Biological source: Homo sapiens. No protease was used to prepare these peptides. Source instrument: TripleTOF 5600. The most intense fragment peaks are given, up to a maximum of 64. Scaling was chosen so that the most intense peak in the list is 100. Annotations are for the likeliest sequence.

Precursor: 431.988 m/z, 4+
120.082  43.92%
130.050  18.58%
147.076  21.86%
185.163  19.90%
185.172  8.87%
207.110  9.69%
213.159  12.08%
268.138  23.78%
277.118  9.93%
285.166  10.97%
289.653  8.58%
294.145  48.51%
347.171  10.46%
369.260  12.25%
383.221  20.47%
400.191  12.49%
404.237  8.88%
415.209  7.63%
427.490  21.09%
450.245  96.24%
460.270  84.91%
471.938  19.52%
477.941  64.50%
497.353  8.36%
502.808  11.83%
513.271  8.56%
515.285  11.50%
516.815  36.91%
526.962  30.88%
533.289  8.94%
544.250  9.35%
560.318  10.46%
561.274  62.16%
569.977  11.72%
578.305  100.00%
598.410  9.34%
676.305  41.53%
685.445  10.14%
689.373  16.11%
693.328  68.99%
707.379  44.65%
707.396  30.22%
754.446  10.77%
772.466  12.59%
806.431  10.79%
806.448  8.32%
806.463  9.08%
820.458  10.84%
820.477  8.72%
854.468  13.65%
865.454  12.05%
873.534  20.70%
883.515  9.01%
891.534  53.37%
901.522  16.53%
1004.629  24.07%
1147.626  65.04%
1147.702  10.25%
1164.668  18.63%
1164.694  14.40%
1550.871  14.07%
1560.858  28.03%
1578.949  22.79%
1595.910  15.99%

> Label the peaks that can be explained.
147.076 → y1
294.145 → y2
450.245 → y3
578.305 → y4
289.653 → y4²⁺
693.328 → y5
347.171 → y5²⁺
213.159 → b2
369.260 → b3
497.353 → b4
598.410 → b5
685.445 → b6
772.466 → b7
460.270 → b8²⁺
516.815 → b9²⁺
1147.626 → b10
383.221 → b10³⁺
477.941 → b12³⁺
526.962 → b13³⁺
130.050 → y1-NH3
277.118 → y2-NH3
561.274 → y4-NH3
676.305 → y5-NH3
754.446 → b7-H2O
901.522 → b8-H2O
707.396 → b12-H2O²⁺
1560.858 → b13-H2O
185.163 → a2
427.490 → prec-H2O⁴⁺
285.166 → int. QR
400.191 → int. DQR
120.082 → immonium F

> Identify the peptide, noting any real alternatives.
1. LVRKTSSFLDQRFQ, probability 99%

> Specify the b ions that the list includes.
b2, b3, b4, b5, b6, b7, b8, b9, b10, b12 and b13.